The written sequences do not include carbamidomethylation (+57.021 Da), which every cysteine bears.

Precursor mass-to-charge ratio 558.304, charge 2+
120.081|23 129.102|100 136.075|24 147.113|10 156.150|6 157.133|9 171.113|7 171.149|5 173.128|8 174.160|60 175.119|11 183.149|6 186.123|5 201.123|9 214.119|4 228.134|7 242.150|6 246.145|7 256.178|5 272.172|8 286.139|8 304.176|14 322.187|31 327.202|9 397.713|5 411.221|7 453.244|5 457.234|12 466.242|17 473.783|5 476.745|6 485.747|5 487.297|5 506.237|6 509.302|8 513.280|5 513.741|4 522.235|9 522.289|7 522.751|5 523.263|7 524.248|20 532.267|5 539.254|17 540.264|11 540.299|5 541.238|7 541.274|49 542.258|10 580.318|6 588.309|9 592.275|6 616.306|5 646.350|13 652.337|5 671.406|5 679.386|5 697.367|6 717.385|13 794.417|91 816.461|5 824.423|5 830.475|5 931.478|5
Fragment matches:
b7 794.417
b3 322.187
Imm-F 120.081
y7++ 466.242
b3-H2O 304.176
y7-H2O++ 457.234
y1 175.119
a2 157.133
y5 697.367
y7 931.478
b7++ 397.713
Putative IDs:
  ALHPFEVFR | 95%
PTMs: none
Molecular formula: C54H78N14O12
Matched intensity: 28%
Bonds covered: 5 of 8
Source protein: Glyoxalase 3 (GLX3, Q5AF03)
Position in protein: 29-37
Residues whose order the peaks leave open: A1-L2, F5-V7

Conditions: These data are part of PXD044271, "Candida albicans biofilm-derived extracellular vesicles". Species sampled: Candida albicans. Sample details: strain: SC5314; material: biofilm-derived extracellular vesicles; medium: RPMI 1640 with HEPES; time: 48 h biofilm growth. The proteins were cleaved with trypsin. Spectra were acquired on Q Exactive HF.